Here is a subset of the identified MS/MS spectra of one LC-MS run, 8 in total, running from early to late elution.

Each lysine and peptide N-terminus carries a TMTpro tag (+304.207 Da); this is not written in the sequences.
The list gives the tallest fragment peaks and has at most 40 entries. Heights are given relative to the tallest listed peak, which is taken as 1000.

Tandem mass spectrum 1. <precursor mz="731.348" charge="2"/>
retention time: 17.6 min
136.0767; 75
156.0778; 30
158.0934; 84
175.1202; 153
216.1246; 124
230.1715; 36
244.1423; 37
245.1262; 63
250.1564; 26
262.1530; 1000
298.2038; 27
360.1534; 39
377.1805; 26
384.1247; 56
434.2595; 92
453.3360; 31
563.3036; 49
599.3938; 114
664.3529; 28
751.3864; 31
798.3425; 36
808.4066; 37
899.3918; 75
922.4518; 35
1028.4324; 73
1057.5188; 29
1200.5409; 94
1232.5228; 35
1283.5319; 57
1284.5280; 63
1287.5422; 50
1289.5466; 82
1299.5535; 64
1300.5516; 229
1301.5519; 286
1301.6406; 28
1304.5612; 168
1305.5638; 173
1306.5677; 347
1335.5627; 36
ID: EETSGNYDSR [high]
Mods: only the fixed ones
Elemental formula: C53[13C]7H93N15[15N]2O25
Calculated mass: 1460.6704 Da
Fragment ions:
136.0767; 75 imm. Y
156.0778; 30 unassigned
158.0934; 84 y1-NH3
175.1202; 153 y1
216.1246; 124 unassigned
230.1715; 36 unassigned
244.1423; 37 y2-H2O
245.1262; 63 y2-NH3
250.1564; 26 unassigned
262.1530; 1000 y2
298.2038; 27 unassigned
360.1534; 39 y3-NH3
377.1805; 26 y3
384.1247; 56 unassigned
434.2595; 92 b1
453.3360; 31 unassigned
563.3036; 49 b2
599.3938; 114 unassigned
664.3529; 28 b3
751.3864; 31 b4
798.3425; 36 y7
808.4066; 37 b5
899.3918; 75 y8
922.4518; 35 b6
1028.4324; 73 y9
1057.5188; 29 unassigned
1200.5409; 94 b8
1232.5228; 35 unassigned
1283.5319; 57 unassigned
1284.5280; 63 unassigned
1287.5422; 50 unassigned
1289.5466; 82 unassigned
1299.5535; 64 unassigned
1300.5516; 229 unassigned
1301.5519; 286 unassigned
1301.6406; 28 unassigned
1304.5612; 168 unassigned
1305.5638; 173 unassigned
1306.5677; 347 unassigned
1335.5627; 36 unassigned

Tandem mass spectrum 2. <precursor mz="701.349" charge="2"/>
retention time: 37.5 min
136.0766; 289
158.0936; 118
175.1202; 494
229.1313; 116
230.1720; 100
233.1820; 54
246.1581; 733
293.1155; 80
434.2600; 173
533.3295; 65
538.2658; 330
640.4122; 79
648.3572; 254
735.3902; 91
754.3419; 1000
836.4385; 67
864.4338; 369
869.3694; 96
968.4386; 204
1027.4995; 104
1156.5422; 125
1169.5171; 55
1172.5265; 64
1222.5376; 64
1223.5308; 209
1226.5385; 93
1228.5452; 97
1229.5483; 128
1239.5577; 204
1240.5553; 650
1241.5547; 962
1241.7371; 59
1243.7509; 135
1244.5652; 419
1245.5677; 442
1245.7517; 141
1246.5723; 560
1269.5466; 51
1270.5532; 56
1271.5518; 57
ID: EVDSEYEAR [high]
Mods: only the fixed ones
Elemental formula: C53[13C]7H93N13[15N]2O23
Calculated mass: 1400.6744 Da
Fragment ions:
136.0766; 289 imm. Y
158.0936; 118 y1-NH3
175.1202; 494 y1
229.1313; 116 y2-NH3
230.1720; 100 unassigned
233.1820; 54 unassigned
246.1581; 733 y2
293.1155; 80 internal EY
434.2600; 173 b1
533.3295; 65 b2
538.2658; 330 y4
640.4122; 79 unassigned
648.3572; 254 b3
735.3902; 91 b4
754.3419; 1000 y6
836.4385; 67 a5
864.4338; 369 b5
869.3694; 96 y7
968.4386; 204 y8
1027.4995; 104 b6
1156.5422; 125 b7
1169.5171; 55 unassigned
1172.5265; 64 unassigned
1222.5376; 64 unassigned
1223.5308; 209 unassigned
1226.5385; 93 unassigned
1228.5452; 97 unassigned
1229.5483; 128 unassigned
1239.5577; 204 unassigned
1240.5553; 650 unassigned
1241.5547; 962 unassigned
1241.7371; 59 unassigned
1243.7509; 135 unassigned
1244.5652; 419 unassigned
1245.5677; 442 unassigned
1245.7517; 141 unassigned
1246.5723; 560 unassigned
1269.5466; 51 unassigned
1270.5532; 56 unassigned
1271.5518; 57 unassigned

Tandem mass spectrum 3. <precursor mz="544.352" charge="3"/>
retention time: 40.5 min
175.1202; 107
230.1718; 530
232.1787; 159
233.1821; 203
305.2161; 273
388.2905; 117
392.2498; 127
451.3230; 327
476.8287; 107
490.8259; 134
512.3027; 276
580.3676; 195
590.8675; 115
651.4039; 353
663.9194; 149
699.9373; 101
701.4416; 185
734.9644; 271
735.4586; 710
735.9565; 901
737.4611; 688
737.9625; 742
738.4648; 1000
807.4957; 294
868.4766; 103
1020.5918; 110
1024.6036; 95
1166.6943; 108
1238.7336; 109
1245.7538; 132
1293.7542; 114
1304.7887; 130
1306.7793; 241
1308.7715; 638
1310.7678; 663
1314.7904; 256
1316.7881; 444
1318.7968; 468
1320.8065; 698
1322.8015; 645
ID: SKGVAEK [fairly high]
Mods: only the fixed ones
Elemental formula: C54[13C]21H130N12[15N]6O20
Calculated mass: 1630.0235 Da
Fragment ions:
175.1202; 107 unassigned
230.1718; 530 unassigned
232.1787; 159 unassigned
233.1821; 203 unassigned
305.2161; 273 intact tag
388.2905; 117 unassigned
392.2498; 127 b1
451.3230; 327 y1
476.8287; 107 unassigned
490.8259; 134 b4(2+)
512.3027; 276 unassigned
580.3676; 195 y2
590.8675; 115 b6(2+)
651.4039; 353 y3
663.9194; 149 unassigned
699.9373; 101 unassigned
701.4416; 185 unassigned
734.9644; 271 unassigned
735.4586; 710 unassigned
735.9565; 901 unassigned
737.4611; 688 unassigned
737.9625; 742 unassigned
738.4648; 1000 unassigned
807.4957; 294 y5
868.4766; 103 unassigned
1020.5918; 110 unassigned
1024.6036; 95 unassigned
1166.6943; 108 unassigned
1238.7336; 109 unassigned
1245.7538; 132 unassigned
1293.7542; 114 unassigned
1304.7887; 130 unassigned
1306.7793; 241 unassigned
1308.7715; 638 unassigned
1310.7678; 663 unassigned
1314.7904; 256 unassigned
1316.7881; 444 unassigned
1318.7968; 468 unassigned
1320.8065; 698 unassigned
1322.8015; 645 unassigned

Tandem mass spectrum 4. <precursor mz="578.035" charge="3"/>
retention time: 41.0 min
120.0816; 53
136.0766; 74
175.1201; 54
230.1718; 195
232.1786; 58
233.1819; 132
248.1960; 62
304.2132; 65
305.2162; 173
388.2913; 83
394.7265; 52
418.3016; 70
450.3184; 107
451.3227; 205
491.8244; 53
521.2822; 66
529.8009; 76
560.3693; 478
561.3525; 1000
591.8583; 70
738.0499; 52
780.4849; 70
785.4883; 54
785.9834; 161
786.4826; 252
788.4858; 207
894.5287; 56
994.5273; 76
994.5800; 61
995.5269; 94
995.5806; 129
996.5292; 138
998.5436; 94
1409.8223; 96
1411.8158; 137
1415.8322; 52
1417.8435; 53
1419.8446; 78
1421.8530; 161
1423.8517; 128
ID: KTNTEVK [fairly high]
Mods: only the fixed ones
Elemental formula: C58[13C]21H137N13[15N]6O22
Calculated mass: 1731.0712 Da
Fragment ions:
120.0816; 53 unassigned
136.0766; 74 unassigned
175.1201; 54 unassigned
230.1718; 195 unassigned
232.1786; 58 unassigned
233.1819; 132 unassigned
248.1960; 62 unassigned
304.2132; 65 unassigned
305.2162; 173 intact tag
388.2913; 83 unassigned
394.7265; 52 unassigned
418.3016; 70 unassigned
450.3184; 107 unassigned
451.3227; 205 y1
491.8244; 53 unassigned
521.2822; 66 unassigned
529.8009; 76 unassigned
560.3693; 478 unassigned
561.3525; 1000 unassigned
591.8583; 70 b5(2+)
738.0499; 52 unassigned
780.4849; 70 y4
785.4883; 54 unassigned
785.9834; 161 unassigned
786.4826; 252 unassigned
788.4858; 207 unassigned
894.5287; 56 y5
994.5273; 76 unassigned
994.5800; 61 unassigned
995.5269; 94 unassigned
995.5806; 129 y6
996.5292; 138 unassigned
998.5436; 94 unassigned
1409.8223; 96 unassigned
1411.8158; 137 unassigned
1415.8322; 52 unassigned
1417.8435; 53 unassigned
1419.8446; 78 unassigned
1421.8530; 161 unassigned
1423.8517; 128 unassigned

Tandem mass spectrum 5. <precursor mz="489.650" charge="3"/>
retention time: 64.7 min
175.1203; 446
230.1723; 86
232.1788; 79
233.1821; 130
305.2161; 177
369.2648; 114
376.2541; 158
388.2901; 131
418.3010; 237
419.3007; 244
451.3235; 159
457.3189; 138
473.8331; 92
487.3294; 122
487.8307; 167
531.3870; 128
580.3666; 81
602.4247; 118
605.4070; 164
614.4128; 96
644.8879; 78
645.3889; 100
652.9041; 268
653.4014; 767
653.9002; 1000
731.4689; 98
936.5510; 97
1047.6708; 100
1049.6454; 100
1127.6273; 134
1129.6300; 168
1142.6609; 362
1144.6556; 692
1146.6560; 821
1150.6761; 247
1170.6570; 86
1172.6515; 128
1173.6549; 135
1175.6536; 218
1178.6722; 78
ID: LLAEKER [fairly high]
Mods: only the fixed ones
Elemental formula: C53[13C]14H117N13[15N]4O18
Calculated mass: 1465.9114 Da
Fragment ions:
175.1203; 446 y1
230.1723; 86 unassigned
232.1788; 79 unassigned
233.1821; 130 unassigned
305.2161; 177 intact tag
369.2648; 114 unassigned
376.2541; 158 unassigned
388.2901; 131 unassigned
418.3010; 237 b1
419.3007; 244 unassigned
451.3235; 159 unassigned
457.3189; 138 unassigned
473.8331; 92 unassigned
487.3294; 122 unassigned
487.8307; 167 unassigned
531.3870; 128 b2
580.3666; 81 unassigned
602.4247; 118 b3
605.4070; 164 unassigned
614.4128; 96 unassigned
644.8879; 78 unassigned
645.3889; 100 unassigned
652.9041; 268 unassigned
653.4014; 767 unassigned
653.9002; 1000 unassigned
731.4689; 98 b4
936.5510; 97 y5
1047.6708; 100 unassigned
1049.6454; 100 y6
1127.6273; 134 unassigned
1129.6300; 168 unassigned
1142.6609; 362 unassigned
1144.6556; 692 unassigned
1146.6560; 821 unassigned
1150.6761; 247 unassigned
1170.6570; 86 unassigned
1172.6515; 128 unassigned
1173.6549; 135 unassigned
1175.6536; 218 unassigned
1178.6722; 78 unassigned

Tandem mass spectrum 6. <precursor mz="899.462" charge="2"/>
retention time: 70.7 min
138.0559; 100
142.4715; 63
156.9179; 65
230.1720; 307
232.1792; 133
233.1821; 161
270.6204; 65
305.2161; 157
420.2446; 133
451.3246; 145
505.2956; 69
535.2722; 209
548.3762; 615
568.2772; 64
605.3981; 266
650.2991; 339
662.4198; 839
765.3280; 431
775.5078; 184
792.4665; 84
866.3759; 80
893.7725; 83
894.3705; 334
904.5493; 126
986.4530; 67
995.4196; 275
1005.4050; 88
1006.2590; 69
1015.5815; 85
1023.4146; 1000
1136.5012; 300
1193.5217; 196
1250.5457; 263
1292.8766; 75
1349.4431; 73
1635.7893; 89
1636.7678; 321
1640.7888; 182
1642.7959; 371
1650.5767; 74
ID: DDDDEEIGGPK [high]
Mods: only the fixed ones
Elemental formula: C63[13C]14H122N14[15N]4O30
Calculated mass: 1796.8925 Da
Fragment ions:
138.0559; 100 unassigned
142.4715; 63 unassigned
156.9179; 65 unassigned
230.1720; 307 unassigned
232.1792; 133 unassigned
233.1821; 161 unassigned
270.6204; 65 unassigned
305.2161; 157 intact tag
420.2446; 133 b1
451.3246; 145 y1
505.2956; 69 unassigned
535.2722; 209 b2
548.3762; 615 y2
568.2772; 64 unassigned
605.3981; 266 y3
650.2991; 339 b3
662.4198; 839 y4
765.3280; 431 b4
775.5078; 184 y5
792.4665; 84 unassigned
866.3759; 80 a5
893.7725; 83 unassigned
894.3705; 334 b5
904.5493; 126 y6
986.4530; 67 unassigned
995.4196; 275 a6
1005.4050; 88 b6-H2O
1006.2590; 69 unassigned
1015.5815; 85 y7-H2O
1023.4146; 1000 b6
1136.5012; 300 b7
1193.5217; 196 b8
1250.5457; 263 b9
1292.8766; 75 unassigned
1349.4431; 73 unassigned
1635.7893; 89 unassigned
1636.7678; 321 unassigned
1640.7888; 182 unassigned
1642.7959; 371 unassigned
1650.5767; 74 unassigned

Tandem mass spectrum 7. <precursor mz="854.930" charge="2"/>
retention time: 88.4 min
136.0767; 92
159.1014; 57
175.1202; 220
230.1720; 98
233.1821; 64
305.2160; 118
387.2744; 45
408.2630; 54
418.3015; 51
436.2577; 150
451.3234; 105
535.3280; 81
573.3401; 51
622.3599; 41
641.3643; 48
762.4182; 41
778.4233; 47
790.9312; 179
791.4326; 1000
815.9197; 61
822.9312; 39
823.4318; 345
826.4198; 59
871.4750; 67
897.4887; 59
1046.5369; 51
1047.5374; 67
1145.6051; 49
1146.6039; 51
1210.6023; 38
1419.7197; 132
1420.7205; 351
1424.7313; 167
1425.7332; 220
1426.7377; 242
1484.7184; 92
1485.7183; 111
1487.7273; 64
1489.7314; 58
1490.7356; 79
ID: MVSGM[+15.9949]YM[+15.9949]GELVR [high]
Mods: oxidation on M5 and oxidation on M7
Elemental formula: C66[13C]7H122N16[15N]2O22S3
Calculated mass: 1707.8319 Da
Fragment ions:
136.0767; 92 imm. Y
159.1014; 57 unassigned
175.1202; 220 y1
230.1720; 98 unassigned
233.1821; 64 unassigned
305.2160; 118 intact tag
387.2744; 45 y3
408.2630; 54 a1
418.3015; 51 unassigned
436.2577; 150 b1
451.3234; 105 unassigned
535.3280; 81 b2
573.3401; 51 y5
622.3599; 41 b3
641.3643; 48 unassigned
762.4182; 41 b5-CH4SO
778.4233; 47 unassigned
790.9312; 179 unassigned
791.4326; 1000 unassigned
815.9197; 61 unassigned
822.9312; 39 precursor-CH4SO(2+)
823.4318; 345 unassigned
826.4198; 59 b5
871.4750; 67 unassigned
897.4887; 59 unassigned
1046.5369; 51 unassigned
1047.5374; 67 unassigned
1145.6051; 49 unassigned
1146.6039; 51 unassigned
1210.6023; 38 unassigned
1419.7197; 132 unassigned
1420.7205; 351 unassigned
1424.7313; 167 unassigned
1425.7332; 220 unassigned
1426.7377; 242 unassigned
1484.7184; 92 unassigned
1485.7183; 111 unassigned
1487.7273; 64 unassigned
1489.7314; 58 unassigned
1490.7356; 79 unassigned

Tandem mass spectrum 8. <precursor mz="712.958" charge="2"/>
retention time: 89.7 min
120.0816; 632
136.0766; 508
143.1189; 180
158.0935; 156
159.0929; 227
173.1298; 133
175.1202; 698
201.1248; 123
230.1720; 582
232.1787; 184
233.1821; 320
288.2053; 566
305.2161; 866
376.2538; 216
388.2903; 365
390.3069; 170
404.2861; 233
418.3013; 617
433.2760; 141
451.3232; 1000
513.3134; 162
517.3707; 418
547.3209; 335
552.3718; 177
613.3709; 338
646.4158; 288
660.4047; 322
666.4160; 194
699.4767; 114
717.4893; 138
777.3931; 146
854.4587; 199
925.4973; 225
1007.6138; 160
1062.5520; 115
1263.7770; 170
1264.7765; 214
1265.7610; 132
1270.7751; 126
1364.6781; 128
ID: IVELNTK [high]
Mods: only the fixed ones
Elemental formula: C52[13C]14H115N11[15N]4O18
Calculated mass: 1423.8896 Da
Fragment ions:
120.0816; 632 unassigned
136.0766; 508 unassigned
143.1189; 180 unassigned
158.0935; 156 unassigned
159.0929; 227 unassigned
173.1298; 133 unassigned
175.1202; 698 unassigned
201.1248; 123 unassigned
230.1720; 582 unassigned
232.1787; 184 unassigned
233.1821; 320 unassigned
288.2053; 566 unassigned
305.2161; 866 intact tag
376.2538; 216 unassigned
388.2903; 365 unassigned
390.3069; 170 a1
404.2861; 233 unassigned
418.3013; 617 b1
433.2760; 141 unassigned
451.3232; 1000 y1
513.3134; 162 unassigned
517.3707; 418 b2
547.3209; 335 unassigned
552.3718; 177 y2
613.3709; 338 unassigned
646.4158; 288 b3
660.4047; 322 unassigned
666.4160; 194 y3
699.4767; 114 unassigned
717.4893; 138 unassigned
777.3931; 146 unassigned
854.4587; 199 unassigned
925.4973; 225 unassigned
1007.6138; 160 y6
1062.5520; 115 unassigned
1263.7770; 170 unassigned
1264.7765; 214 unassigned
1265.7610; 132 unassigned
1270.7751; 126 unassigned
1364.6781; 128 unassigned

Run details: Sample species: Mus musculus. The study examines how protein solubility changes in the mouse hippocampus during aging, profiling soluble and insoluble protein fractions. Samples from different ages and fractions were labelled with 18-plex TMT, pooled, and fractionated by basic pH reverse phase chromatography, so each run holds all conditions. The sample: run type: fraction series; material: hippocampus; fraction: 8. Protein digestion was performed with trypsin. Setup: Orbitrap Exploris 480, HCD.